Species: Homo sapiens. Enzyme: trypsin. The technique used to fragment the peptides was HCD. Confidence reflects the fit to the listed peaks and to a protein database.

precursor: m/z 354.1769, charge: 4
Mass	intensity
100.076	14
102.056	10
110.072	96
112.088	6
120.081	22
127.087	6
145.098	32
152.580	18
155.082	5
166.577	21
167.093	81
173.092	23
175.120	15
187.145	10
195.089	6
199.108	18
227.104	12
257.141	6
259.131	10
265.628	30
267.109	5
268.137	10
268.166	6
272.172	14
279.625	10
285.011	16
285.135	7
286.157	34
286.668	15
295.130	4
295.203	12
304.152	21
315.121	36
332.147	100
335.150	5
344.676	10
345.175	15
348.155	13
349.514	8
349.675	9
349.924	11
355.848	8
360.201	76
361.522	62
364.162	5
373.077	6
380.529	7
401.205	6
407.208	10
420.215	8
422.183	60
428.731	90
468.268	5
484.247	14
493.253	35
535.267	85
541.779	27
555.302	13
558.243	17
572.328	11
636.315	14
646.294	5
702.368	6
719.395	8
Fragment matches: 175.120 is y1, 272.172 is y2, 572.328 is y5, 286.668 is y5++, 719.395 is y6, 360.201 is y6++, 428.731 is y7++, 286.157 is y7+++, 493.253 is y8++, 541.779 is y9++, 361.522 is y9+++, 407.208 is y10+++, 332.147 is b2, 166.577 is b2++, 558.243 is b4, 279.625 is b4++, 348.155 is b5++, 468.268 is y4-NH3, 555.302 is y5-NH3, 702.368 is y6-NH3, 420.215 is y7-NH3++, 484.247 is y8-H2O++, 167.093 is a1, 304.152 is a2, 401.205 is a3, 349.675 is p-H2O++++, 349.924 is p-NH3++++, 199.108 is PE-CO internal, 227.104 is PE internal, 257.141 is HF-CO internal, 267.109 is EH internal, 285.135 is HF internal, 364.162 is HPE internal, 102.056 is imm E, 110.072 is imm H, 112.088 is imm R-NH3, 120.081 is imm F
Best hit: H(+57.02)HPEHFSGRPR
How sure: 0.50
Alternative assignments: HH(+57.02)PEHFSGRPR [0.20]; (+57.02)-HHPEHFSGRPR [0.20]
The site of the modification is ambiguous.
Protein match: Fibronectin (FN1, P02751)
Protein positions: 1483-1493